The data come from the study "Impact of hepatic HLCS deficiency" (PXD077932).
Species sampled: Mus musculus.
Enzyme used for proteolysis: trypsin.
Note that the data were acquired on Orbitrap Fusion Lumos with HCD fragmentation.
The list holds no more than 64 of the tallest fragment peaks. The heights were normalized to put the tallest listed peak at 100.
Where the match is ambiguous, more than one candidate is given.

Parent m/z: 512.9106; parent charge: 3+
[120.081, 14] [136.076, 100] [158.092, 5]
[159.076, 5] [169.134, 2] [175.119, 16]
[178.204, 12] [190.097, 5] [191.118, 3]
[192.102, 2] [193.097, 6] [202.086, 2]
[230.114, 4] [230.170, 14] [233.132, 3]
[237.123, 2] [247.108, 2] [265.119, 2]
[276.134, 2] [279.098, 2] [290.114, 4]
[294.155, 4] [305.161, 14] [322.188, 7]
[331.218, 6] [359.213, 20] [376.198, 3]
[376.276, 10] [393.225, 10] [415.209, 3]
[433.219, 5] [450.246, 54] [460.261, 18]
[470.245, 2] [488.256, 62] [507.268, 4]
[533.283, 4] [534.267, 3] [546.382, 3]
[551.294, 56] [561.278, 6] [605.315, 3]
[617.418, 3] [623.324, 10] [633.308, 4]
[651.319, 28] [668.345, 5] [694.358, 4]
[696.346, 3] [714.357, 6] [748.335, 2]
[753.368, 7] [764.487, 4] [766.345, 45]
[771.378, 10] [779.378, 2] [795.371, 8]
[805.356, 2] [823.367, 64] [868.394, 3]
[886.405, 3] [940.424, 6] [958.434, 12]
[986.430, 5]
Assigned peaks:
- 175.12: y1
- 322.19: y2
- 393.23: y3
- 450.25: y4
- 551.29: y5
- 714.36: y6
- 771.38: y7
- 886.41: y8
- 359.21: b1
- 488.26: b2
- 651.32: b3
- 766.35: b4
- 823.37: b5
- 986.43: b6
- 158.09: y1-NH3
- 305.16: y2-NH3
- 376.20: y3-NH3
- 433.22: y4-NH3
- 533.28: y5-H2O
- 534.27: y5-NH3
- 696.35: y6-H2O
- 753.37: y7-H2O
- 868.39: y8-H2O
- 470.25: b2-H2O
- 633.31: b3-H2O
- 748.34: b4-H2O
- 805.36: b5-H2O
- 331.22: a1
- 460.26: a2
- 623.32: a3
- 795.37: a5
- 958.43: a6
- 159.08: internal TG
- 230.11: internal TGA
- 237.12: internal YT-CO
- 247.11: internal YT-H2O
- 265.12: internal YT
- 276.13: internal GAF
- 279.10: internal YN(+0.98)
- 120.08: Imm-F
- 136.08: Imm-Y
- 230.17: cleaved tag
Shortlist: {"(+229.16)-EEYN(+0.98)GYTGAFR": 0.99}
Elemental formula: C66[13C]4H98N15[15N]O23
Calculated mass: 1535.7095 Da
Bonds covered: 10 of 10
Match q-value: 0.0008
Neutral mass: 1535.710 Da
Residues the ladder does not order: none